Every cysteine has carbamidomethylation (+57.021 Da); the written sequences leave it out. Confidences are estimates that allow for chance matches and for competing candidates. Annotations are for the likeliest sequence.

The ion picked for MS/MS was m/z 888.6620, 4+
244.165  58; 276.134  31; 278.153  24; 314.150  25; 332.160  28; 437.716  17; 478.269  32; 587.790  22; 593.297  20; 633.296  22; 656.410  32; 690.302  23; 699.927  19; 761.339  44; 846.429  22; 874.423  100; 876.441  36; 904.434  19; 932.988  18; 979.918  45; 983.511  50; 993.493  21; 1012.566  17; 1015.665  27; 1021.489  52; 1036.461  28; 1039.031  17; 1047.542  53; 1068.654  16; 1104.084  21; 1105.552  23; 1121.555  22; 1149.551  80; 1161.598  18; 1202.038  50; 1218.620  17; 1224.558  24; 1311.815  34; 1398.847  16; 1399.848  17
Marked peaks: 278.153 y2, 478.269 y4, 593.297 y5, 1224.558 y10, 979.918 y17++, 1036.461 y18++, 1202.038 y21++, 690.302 b5, 761.339 b6, 874.423 b7, 437.716 b7++, 1021.489 b8, 1149.551 b9, 846.429 a7, 993.493 a8, 1121.555 a9, 276.134 int. FQ, 314.150 int. PSF-H2O, 332.160 int. PSF
Matches:
  FRCPEALFQPSFLGMESCGIHETTYN(deam)SIMK (prob. 90%)
Modified residues: deamidation on N26; Chemical formula: C156H235N39O48S4; Monoisotopic mass: 3550.6030 Da; Precursor mass error: +4.5 ppm; Bonds covered: 11 of 29; Observed mass: 3550.619 Da; Order not fixed by the main ion series: F1-E5, P10-F12, G14-I20, H21-Y25, S27-I28, M29-K30

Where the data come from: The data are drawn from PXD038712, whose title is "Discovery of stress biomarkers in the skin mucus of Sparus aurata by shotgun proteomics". The sample material stems from Sparus aurata. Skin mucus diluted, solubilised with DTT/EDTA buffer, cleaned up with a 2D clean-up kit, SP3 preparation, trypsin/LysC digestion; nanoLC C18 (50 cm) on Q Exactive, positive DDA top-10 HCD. Conditions of this sample: material: skin mucus; treatment: hypoxia. The protease used was trypsin. The instrument was Q Exactive.